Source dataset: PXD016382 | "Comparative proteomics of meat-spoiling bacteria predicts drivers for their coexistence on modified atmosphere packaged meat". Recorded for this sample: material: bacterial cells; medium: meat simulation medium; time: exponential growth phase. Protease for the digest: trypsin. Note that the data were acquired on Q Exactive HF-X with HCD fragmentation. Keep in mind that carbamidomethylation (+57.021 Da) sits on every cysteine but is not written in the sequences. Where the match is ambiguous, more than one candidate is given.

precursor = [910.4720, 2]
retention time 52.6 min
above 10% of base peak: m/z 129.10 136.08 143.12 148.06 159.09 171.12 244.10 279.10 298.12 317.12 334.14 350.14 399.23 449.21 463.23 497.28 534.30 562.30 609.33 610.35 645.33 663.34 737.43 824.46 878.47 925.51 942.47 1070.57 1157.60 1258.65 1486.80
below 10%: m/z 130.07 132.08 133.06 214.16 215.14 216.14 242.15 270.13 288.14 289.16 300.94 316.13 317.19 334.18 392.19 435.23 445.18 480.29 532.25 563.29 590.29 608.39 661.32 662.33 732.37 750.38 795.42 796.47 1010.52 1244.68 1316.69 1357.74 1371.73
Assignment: VAYDITSKPPATIEWE
Conf.: firm
PTMs: none
Precursor error: +14.0 ppm
Backbone bonds with an ion: 11 of 15
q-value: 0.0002
Stretches of unproven order: V1-A2, P9-T12
Annotation: {"159.09": "imm. W", "334.14": "y2", "942.47": "y8", "449.21": "b4", "136.08": "imm. Y", "171.12": "b2", "148.06": "y1", "1486.80": "b14", "1258.65": "y11", "609.33": "int. PPATIE", "350.14": "int. AYD", "562.30": "b5", "534.30": "a5", "1157.60": "y10", "143.12": "a2", "279.10": "int. YD", "878.47": "b8", "663.34": "b6", "1070.57": "y9", "645.33": "b6-H2O", "732.37": "b7-H2O", "316.13": "y2-H2O", "480.29": "int. PPATI", "334.18": "b3", "445.18": "y3-H2O", "1357.74": "b13", "750.38": "b7", "1244.68": "b12", "1371.73": "y12", "215.14": "int. IT", "392.19": "int. YDI", "317.19": "int. TSK", "216.14": "int. SK"}